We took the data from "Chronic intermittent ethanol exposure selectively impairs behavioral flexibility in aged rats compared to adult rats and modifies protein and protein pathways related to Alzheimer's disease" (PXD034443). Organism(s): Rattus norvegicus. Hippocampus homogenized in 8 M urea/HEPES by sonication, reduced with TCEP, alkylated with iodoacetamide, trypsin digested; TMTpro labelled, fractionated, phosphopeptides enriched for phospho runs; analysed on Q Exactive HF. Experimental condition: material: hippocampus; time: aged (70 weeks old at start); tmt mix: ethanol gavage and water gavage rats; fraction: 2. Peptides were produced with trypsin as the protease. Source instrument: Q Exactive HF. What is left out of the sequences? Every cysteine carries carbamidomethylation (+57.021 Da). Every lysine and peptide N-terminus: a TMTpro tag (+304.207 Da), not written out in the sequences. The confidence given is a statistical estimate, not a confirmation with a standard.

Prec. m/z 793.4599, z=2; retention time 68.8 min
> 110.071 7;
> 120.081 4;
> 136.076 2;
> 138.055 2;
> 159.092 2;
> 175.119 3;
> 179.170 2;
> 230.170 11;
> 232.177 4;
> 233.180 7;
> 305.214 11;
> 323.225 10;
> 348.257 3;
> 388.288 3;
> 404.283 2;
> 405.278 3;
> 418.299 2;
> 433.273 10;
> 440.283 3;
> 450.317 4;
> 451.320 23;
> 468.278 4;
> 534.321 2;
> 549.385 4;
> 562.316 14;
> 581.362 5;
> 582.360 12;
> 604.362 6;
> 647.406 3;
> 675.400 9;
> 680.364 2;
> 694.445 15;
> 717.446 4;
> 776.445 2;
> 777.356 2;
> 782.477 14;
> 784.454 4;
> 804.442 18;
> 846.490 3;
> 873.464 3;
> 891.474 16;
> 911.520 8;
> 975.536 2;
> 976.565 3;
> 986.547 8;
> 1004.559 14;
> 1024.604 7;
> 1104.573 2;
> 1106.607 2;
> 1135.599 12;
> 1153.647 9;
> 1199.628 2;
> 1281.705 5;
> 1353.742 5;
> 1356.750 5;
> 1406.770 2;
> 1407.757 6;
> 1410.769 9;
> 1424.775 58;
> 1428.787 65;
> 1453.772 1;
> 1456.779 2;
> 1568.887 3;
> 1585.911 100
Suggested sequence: QELESLMK
Estimated probability: 99%
Next best: none found
PTMs: only the fixed ones | Cleavages seen: 7 of 7 | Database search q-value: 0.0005 | From protein: Leucine zipper putative tumor suppressor 1 (Lzts1, Q8CFC9) | Neutral mass: 1584.905 Da | Order not shown by the fragments: none
Fragment matches: 451.32 y1, 582.36 y2, 782.48 y4, 911.52 y5, 1024.60 y6, 1153.65 y7, 433.27 b1, 562.32 b2, 675.40 b3, 804.44 b4, 891.47 b5, 1004.56 b6, 1135.60 b7, 873.46 b5-H2O, 986.55 b6-H2O, 405.28 a1, 534.32 a2, 647.41 a3, 776.45 a4, 976.57 a6, 784.45 precursor-H2O^2, 1585.91 precursor, 305.21 intact tag